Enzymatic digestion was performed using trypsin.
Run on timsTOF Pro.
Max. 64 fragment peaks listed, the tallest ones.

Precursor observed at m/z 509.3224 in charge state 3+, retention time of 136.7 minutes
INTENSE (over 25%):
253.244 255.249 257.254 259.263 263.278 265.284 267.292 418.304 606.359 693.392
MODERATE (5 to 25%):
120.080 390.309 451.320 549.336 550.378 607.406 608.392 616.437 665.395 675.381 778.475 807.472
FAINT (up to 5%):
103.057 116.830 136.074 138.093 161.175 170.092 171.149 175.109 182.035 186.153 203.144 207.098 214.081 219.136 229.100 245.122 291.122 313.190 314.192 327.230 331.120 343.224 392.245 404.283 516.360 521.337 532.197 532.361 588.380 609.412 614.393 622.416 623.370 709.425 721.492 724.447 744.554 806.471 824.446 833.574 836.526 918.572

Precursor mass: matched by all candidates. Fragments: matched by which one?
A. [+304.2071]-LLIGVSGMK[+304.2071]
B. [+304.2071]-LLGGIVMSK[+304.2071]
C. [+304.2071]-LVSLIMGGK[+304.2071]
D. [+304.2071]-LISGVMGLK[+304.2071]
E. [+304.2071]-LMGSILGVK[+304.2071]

Pick E, [+304.2071]-LMGSILGVK[+304.2071]. Match counts for b and y ions: 2 for A, 2 for B, 2 for C, 2 for D and 9 for E.

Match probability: 0.99
Peaks accounted for: 418.304 (b1), 451.320 (y1), 521.337 (a2), 549.336 (b2), 550.378 (y2), 606.359 (b3), 607.406 (y3), 665.395 (a4), 675.381 (b4-18), 693.392 (b4), 778.475 (a5), 806.471 (b5), 833.574 (y5)